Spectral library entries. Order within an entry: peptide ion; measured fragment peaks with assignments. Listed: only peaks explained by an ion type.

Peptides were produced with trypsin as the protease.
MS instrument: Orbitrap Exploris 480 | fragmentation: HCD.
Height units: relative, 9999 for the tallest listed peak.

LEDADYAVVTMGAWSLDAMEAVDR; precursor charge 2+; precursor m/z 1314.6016
175.119 (int. 4084) y(1)
290.146 (int. 1025) y(2)
302.098 (int. 819) internal-DAD
316.113 (int. 1341) internal-EDA
415.182 (int. 1084) internal-EAVD
431.140 (int. 1651) internal-EDAD
460.251 (int. 2092) y(4)
544.221 (int. 1489) b(5)
589.294 (int. 997) y(5)
707.288 (int. 1244) b(6)
720.333 (int. 908) y(6)
760.313 (int. 859) b(7)-H2O
778.325 (int. 3064) b(7)
791.372 (int. 4956) y(7)
877.393 (int. 2497) b(8)
906.397 (int. 1828) y(8)
1019.482 (int. 1294) y(9)
1106.514 (int. 4174) y(10)
1292.592 (int. 4614) y(11)
1363.630 (int. 2228) y(12)
1420.654 (int. 9804) y(13)
1551.691 (int. 4025) y(14)
1652.747 (int. 9999) y(15)
1751.819 (int. 7895) y(16)
1850.887 (int. 2927) y(17)
1921.923 (int. 1743) y(18)
Posterior probability: 0.99

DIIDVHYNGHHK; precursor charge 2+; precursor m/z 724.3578
129.103 (int. 812) y(1)-H2O
147.113 (int. 868) y(1)
201.123 (int. 9999) a(2)
229.118 (int. 7875) b(2)
237.135 (int. 702) internal-VH
266.161 (int. 1609) y(2)-H2O
284.171 (int. 3342) y(2)
342.201 (int. 1440) b(3)
421.233 (int. 611) y(3)
446.712 (int. 2541) y(7)^2
457.230 (int. 3630) b(4)
478.249 (int. 774) y(4)
496.246 (int. 1382) y(8)^2
553.759 (int. 1455) y(9)^2
556.295 (int. 649) b(5)
592.295 (int. 1950) y(5)
601.296 (int. 705) y(10)-H2O^2
610.304 (int. 2099) y(10)^2
693.357 (int. 1379) b(6)
715.357 (int. 948) precursor-H2O^2
715.849 (int. 828) precursor-NH3^2
755.359 (int. 4150) y(6)
856.413 (int. 821) b(7)
875.394 (int. 633) y(7)-NH3
892.418 (int. 5991) y(7)
991.481 (int. 1864) y(8)
1027.483 (int. 676) b(9)
1106.511 (int. 3518) y(9)
1136.542 (int. 1125) a(10)
1164.545 (int. 1726) b(10)
1219.595 (int. 1537) y(10)
Posterior probability: 0.99

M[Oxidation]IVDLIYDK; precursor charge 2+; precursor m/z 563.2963
129.102 (int. 1598) y(1)-H2O
130.086 (int. 778) y(1)-NH3
136.076 (int. 1444) Imm-Y
147.113 (int. 2298) y(1)
197.130 (int. 495) b(2)-CH4SO
201.123 (int. 412) internal-DL-CO
229.119 (int. 721) internal-DL
233.132 (int. 9999) a(2)
244.130 (int. 409) y(2)-H2O
261.127 (int. 2038) b(2)
262.140 (int. 2527) y(2)
296.198 (int. 526) b(3)-CH4SO
328.186 (int. 2262) internal-IVD
342.201 (int. 740) internal-DLI
360.196 (int. 874) b(3)
392.185 (int. 386) internal-IYD
425.203 (int. 4419) y(3)
441.269 (int. 817) internal-IVDL
475.227 (int. 450) b(4)
524.311 (int. 575) b(5)-CH4SO
531.296 (int. 995) precursor-CH4SO^2
538.288 (int. 1126) y(4)
637.392 (int. 595) b(6)-CH4SO
651.370 (int. 1489) y(5)
766.396 (int. 2676) y(6)
865.467 (int. 4025) y(7)
978.552 (int. 449) y(8)
Posterior probability: 0.99